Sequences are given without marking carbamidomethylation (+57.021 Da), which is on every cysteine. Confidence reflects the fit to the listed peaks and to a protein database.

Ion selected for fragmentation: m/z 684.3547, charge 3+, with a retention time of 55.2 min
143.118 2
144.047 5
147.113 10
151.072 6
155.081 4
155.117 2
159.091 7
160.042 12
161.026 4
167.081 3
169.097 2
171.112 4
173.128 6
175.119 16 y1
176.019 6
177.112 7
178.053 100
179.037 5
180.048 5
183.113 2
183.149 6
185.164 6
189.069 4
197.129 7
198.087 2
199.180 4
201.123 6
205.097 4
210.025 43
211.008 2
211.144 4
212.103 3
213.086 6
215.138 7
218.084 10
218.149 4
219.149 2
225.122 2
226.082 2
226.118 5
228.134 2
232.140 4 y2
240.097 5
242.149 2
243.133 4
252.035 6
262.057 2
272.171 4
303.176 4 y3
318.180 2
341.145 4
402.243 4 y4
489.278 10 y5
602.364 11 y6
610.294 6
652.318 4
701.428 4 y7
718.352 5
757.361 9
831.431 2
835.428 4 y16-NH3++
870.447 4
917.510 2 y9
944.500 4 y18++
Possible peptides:
1. YNSLQTGEQLSEVISVAGR 90%
Precursor mass error: +4.5 ppm; Bonds covered: 9 of 18; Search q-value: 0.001

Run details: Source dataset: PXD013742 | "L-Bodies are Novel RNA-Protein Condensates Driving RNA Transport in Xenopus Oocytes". Organism: Xenopus laevis. Sample conditions: material: oocyte lysate, cross-linked, size-exclusion void-volume fractions; time: stage II oocyte. Digestion enzyme: trypsin. Source instrument: Q Exactive.